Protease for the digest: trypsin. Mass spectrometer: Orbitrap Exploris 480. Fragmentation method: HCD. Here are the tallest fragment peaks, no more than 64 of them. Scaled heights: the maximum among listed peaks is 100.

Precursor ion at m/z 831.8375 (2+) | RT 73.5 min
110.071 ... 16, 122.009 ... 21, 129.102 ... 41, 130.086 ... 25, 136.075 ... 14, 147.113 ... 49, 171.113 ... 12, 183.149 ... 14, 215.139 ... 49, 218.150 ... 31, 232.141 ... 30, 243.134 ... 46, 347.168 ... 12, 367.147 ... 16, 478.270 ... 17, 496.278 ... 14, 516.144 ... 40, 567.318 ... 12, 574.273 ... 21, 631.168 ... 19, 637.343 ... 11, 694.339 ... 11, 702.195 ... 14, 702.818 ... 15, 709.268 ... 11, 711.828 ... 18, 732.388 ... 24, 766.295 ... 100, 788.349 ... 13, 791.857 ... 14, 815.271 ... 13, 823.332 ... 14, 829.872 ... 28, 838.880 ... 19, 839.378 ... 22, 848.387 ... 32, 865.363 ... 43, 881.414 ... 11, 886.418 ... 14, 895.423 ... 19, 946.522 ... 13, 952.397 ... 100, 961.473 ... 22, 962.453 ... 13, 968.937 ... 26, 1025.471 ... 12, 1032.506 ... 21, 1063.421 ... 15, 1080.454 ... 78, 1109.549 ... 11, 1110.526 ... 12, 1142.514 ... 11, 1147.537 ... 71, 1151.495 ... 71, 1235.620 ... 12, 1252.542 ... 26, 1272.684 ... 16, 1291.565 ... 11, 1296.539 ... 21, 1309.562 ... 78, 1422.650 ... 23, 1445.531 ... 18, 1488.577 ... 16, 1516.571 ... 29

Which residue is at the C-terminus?
Lysine, written K.

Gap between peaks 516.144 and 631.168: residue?
The gap is 115.024, which matches aspartate (D), residue mass 115.027.

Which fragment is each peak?
y1-18 = 129.102, y1-17 = 130.086, immonium Y = 136.075, y1 = 147.113, y2 = 218.150, y3 = 367.147, y4 = 516.144, b10(2+) = 574.273, y5 = 631.168, y13-18(2+) = 766.295, precursor-17(2+) = 823.332, b7 = 848.387, b8 = 961.473, b9 = 1032.506, b10 = 1147.537, b11 = 1296.539, b12 = 1445.531, a13 = 1488.577, b13 = 1516.571

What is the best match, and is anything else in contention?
{"LRDNYGELADC[+45.9877]C[+45.9877]AK": "90%"}